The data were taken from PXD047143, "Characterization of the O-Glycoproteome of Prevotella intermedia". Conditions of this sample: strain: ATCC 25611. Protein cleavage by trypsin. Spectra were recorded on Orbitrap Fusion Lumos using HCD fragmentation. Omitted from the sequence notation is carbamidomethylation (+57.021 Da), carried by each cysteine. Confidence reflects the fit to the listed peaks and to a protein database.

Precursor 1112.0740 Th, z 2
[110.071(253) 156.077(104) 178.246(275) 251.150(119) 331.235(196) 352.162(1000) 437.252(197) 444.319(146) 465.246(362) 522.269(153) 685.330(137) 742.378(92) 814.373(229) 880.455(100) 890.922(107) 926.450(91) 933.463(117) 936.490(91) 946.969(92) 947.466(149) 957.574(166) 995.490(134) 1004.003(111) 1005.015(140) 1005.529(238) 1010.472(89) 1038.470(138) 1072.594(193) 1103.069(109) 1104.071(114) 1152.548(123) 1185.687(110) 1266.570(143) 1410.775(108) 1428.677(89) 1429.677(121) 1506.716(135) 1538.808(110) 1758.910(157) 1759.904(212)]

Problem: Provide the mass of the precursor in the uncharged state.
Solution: 2222.133 Da; that is (m/z − 1.00728) times 2.

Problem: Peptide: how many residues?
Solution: It contains 19 residues.

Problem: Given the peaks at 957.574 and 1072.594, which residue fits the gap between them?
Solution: Gap: 115.020 | Match: aspartate (D) | Residue mass: 115.027

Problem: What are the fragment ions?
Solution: 331.235 (y3 +LAK); 444.319 (y4 +L); 957.574 (y8); 1072.594 (y9 +D); 1185.687 (y10 +I); 1538.808 (y13 +ESH); 1758.910 (y15 +GY); 936.490 (y16 2+ +L); 1005.015 (y17 2+ +H); 352.162 (b3 +VDH); 465.246 (b4 +L); 522.269 (b5 +G); 685.330 (b6 +Y); 814.373 (b7 +E); 1038.470 (b9 +SH); 1266.570 (b11 +ID); 946.969 (b16 2+); 1506.716 (b13-NH3); 437.252 (a4); 1010.472 (a9); 1103.069 (precursor-H2O 2+); 251.150 (HL internal); 110.071 (H immonium); 947.466 (b16 2+ iso1); 1759.904 (y15 iso1)

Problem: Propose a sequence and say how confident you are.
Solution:
- VDHLGYESHIDKEQQLLAK - 99%